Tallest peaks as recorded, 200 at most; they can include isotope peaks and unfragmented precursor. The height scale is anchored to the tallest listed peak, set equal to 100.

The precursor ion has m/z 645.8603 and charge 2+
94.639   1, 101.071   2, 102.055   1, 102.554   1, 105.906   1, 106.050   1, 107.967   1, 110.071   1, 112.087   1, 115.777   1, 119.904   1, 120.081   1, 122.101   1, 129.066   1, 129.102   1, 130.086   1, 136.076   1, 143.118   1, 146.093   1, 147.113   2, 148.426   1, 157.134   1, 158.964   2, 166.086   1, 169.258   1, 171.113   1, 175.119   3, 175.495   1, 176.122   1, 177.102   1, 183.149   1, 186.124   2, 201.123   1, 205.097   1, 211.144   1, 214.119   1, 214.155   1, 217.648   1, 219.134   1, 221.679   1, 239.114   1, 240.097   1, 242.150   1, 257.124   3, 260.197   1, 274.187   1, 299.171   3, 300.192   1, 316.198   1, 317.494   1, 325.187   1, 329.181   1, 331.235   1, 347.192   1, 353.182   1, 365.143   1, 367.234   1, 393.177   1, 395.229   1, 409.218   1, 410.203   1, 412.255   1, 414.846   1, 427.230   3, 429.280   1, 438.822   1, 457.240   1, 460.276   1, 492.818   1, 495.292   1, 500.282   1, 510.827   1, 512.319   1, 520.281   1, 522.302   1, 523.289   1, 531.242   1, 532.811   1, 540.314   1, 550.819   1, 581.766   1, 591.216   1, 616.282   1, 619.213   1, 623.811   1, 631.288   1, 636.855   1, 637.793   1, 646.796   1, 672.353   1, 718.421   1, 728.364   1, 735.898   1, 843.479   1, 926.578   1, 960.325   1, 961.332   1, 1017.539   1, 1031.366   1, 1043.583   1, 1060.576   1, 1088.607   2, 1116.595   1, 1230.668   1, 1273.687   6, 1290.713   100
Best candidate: NVENVVVLQVR, carrying a sodium ion in place of a proton (+21.982 Da) at an undetermined site - long shot
Peak labels: 101.071 [immonium Q]; 112.087 [immonium R-NH3]; 175.119 [y1]; 176.122 [y1+i]; 186.124 [a2]; 214.119 [b2]; 274.187 [y2]; 365.143 [b3]; 636.855 [parent-H2O²⁺]; 926.578 [y8]; 1017.539 [b9]; 1060.576 [y9-NH3]; 1088.607 [a10]; 1116.595 [b10]; 1290.713 [parent]

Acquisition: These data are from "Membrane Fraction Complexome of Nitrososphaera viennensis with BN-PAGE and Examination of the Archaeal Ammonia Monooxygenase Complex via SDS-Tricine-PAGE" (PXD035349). Sample species: Nitrososphaera viennensis EN76. Conditions of this sample: strain: EN76; material: membrane fraction; medium: freshwater medium with ammonium chloride and pyruvate; setting: continuous bioreactor culture; extract: n-dodecyl-beta-D-maltoside solubilised membrane proteins, gel bands. The protein sample was treated with trypsin for digestion. Mass spectrometer used: Q Exactive HF. Fragment m/z values are singly charged equivalents where a charge could be assigned, and as recorded otherwise.